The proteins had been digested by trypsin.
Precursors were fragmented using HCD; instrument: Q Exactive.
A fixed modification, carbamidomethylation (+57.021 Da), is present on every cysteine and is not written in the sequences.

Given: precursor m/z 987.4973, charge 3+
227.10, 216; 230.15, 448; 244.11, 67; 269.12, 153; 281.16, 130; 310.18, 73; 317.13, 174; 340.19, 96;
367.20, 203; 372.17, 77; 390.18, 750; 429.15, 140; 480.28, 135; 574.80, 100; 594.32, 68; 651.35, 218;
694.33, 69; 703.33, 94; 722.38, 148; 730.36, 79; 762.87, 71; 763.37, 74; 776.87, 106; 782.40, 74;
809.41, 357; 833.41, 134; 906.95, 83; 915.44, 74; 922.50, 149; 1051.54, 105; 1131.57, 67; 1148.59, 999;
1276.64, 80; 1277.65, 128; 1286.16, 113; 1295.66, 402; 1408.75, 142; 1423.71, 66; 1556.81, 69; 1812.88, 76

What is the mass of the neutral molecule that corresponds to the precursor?
First m/z − 1.00728, then × 3: 2959.470 Da.

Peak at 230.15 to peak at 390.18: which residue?
The residue mass of cysteine (C) with carbamidomethylation is 160.03, which matches the gap of 160.03.

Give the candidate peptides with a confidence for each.
TKCPGNPVAGHANTFIFPEISAGNIGYK
Confidence in the match: confident

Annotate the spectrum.
310.18,y2
367.20,y3
480.28,y4
594.32,y5
651.35,y6
722.38,y7
809.41,y8
922.50,y9
1051.54,y10
1148.59,y11
574.80,y11++
1295.66,y12
1408.75,y13
1286.16,y25++
230.15,b2
390.18,b3
703.33,b14++
776.87,b15++
833.41,b16++
1812.88,b17
906.95,b17++
1131.57,y11-NH3
1277.65,y12-H2O
372.17,b3-H2O
694.33,b14-H2O++
227.10,int. PE
269.12,int. PGN
340.19,int. PEI
429.15,int. CPGN

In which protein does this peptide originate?
Phosphate acetyltransferase (pta, C7GFE6), residues 274 to 301.

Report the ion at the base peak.
Ion y11 is the peak at m/z 1148.59: the last 11 residues (PEISAGNIGYK), charge 1+.